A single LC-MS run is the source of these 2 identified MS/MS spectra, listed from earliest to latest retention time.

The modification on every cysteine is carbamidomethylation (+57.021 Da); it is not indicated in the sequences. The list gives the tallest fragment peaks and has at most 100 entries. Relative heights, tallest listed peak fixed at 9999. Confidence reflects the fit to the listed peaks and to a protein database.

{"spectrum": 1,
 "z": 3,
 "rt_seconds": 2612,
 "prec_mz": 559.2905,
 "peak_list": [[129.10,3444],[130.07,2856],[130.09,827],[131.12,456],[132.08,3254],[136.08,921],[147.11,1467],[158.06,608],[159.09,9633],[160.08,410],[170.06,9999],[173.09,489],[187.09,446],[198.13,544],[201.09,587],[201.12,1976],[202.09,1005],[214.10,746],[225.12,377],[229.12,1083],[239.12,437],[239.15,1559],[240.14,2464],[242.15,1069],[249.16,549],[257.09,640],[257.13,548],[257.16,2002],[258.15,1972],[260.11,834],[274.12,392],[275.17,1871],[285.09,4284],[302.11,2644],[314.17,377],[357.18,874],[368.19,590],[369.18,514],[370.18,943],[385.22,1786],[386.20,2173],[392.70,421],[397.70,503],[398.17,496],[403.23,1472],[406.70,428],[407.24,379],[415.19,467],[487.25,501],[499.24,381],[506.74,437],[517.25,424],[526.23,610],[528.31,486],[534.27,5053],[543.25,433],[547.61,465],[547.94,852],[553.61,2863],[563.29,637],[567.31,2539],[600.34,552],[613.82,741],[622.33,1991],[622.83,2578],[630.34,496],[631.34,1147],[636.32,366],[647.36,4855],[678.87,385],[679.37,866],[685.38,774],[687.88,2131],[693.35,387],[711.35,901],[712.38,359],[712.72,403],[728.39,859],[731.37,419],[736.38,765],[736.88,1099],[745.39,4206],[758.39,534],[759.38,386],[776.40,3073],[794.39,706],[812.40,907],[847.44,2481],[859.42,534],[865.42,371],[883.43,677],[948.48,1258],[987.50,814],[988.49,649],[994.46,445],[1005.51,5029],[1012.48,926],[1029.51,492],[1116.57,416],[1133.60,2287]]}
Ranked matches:
1. (ac)-GWGVTKGTAELMQQK	very high
Modified residues: acetylation on the N-terminus | Protein match: Betaine--homocysteine S-methyltransferase 1 (BHMT, Q93088) | Protein's organism: Homo sapiens | Order not fixed by the main ion series: G1-T5
Peak assignments: immonium W at 159.09; y4+ at 534.27; y9+ at 1005.51; y5+ at 647.36; y1-H2O+ at 129.10; y6+ at 776.40; p-NH3+++ at 553.61; y10++ at 567.31; y7+ at 847.44; y10+ at 1133.60; y3-NH3+ at 386.20; y2-H2O+ at 257.16; VT internal at 201.12; y2-NH3+ at 258.15; y2+ at 275.17; y3-H2O+ at 385.22; y3+ at 403.23; y1+ at 147.11; y8+ at 948.48; b10-NH3+ at 1012.48; b8-NH3+ at 812.40; b7-NH3+ at 711.35; MQ internal at 260.11; y1-NH3+ at 130.09; y9-H2O+ at 987.50; b9-NH3+ at 883.43; y9-NH3+ at 988.49; b11-NH3++ at 563.29; AE internal at 201.09; QQ internal at 257.13; y6-H2O+ at 758.39; y5-NH3+ at 630.34; b10+ at 1029.51; TA internal at 173.09; b10-NH3++ at 506.74; b8-NH3++ at 406.70; y4-NH3+ at 517.25; y10-NH3+ at 1116.57; y6-NH3+ at 759.38; AEL internal at 314.17

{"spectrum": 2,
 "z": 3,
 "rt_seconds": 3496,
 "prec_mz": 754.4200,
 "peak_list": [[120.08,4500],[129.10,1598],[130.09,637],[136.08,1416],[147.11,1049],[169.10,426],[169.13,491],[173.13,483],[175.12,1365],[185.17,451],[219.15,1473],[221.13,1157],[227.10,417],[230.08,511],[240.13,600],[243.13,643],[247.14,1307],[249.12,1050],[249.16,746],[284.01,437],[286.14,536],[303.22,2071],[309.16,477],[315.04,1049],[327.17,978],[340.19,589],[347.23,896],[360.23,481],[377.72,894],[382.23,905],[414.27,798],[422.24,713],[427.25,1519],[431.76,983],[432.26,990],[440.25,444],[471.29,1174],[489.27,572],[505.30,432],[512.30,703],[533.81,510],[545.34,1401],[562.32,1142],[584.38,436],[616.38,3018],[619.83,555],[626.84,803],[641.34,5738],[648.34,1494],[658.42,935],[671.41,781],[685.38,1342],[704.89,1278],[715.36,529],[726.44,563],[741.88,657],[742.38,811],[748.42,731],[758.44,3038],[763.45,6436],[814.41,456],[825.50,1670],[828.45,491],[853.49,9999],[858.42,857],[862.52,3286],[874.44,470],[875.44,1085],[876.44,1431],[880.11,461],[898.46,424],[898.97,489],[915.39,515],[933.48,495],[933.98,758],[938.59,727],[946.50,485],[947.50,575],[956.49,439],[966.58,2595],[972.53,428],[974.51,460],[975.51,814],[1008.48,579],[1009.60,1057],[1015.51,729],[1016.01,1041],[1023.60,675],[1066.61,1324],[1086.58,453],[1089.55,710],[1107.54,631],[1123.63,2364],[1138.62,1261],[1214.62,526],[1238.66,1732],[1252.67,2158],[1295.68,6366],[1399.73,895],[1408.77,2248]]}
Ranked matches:
1. RLNAGEIVIGDGGFVFALEKR	very high
Modified residues: none | Protein match: Betaine--homocysteine S-methyltransferase 1 (BHMT, Q93088) | Protein's organism: Homo sapiens | Order not fixed by the main ion series: R1-G5
Peak assignments: b8+ at 853.49; y6+ at 763.45; y12+ at 1295.68; b6+ at 641.34; immonium F at 120.08; y7+ at 862.52; y5+ at 616.38; b9+ at 966.58; y10+ at 1123.63; y13+ at 1408.77; b13+ at 1252.67; y2+ at 303.22; y11+ at 1238.66; a8+ at 825.50; b8++ at 427.25; y12++ at 648.34; FV-CO internal at 219.15; y4+ at 545.34; y1+ at 175.12; y9+ at 1066.61; FV internal at 247.14; y13++ at 704.89; y10++ at 562.32; y3+ at 432.26; y7++ at 431.76; y6++ at 382.23; b14+ at 1399.73; b7++ at 377.72; b13++ at 626.84; p-H2O+++ at 748.42; a9+ at 938.59; b5+ at 512.30; b10+ at 1023.60; EI internal at 243.13; y11++ at 619.83; IGD internal at 286.14; GDG internal at 230.08; y9++ at 533.81; y8++ at 505.30

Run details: The sample is from Homo sapiens. The fragments were produced by HCD.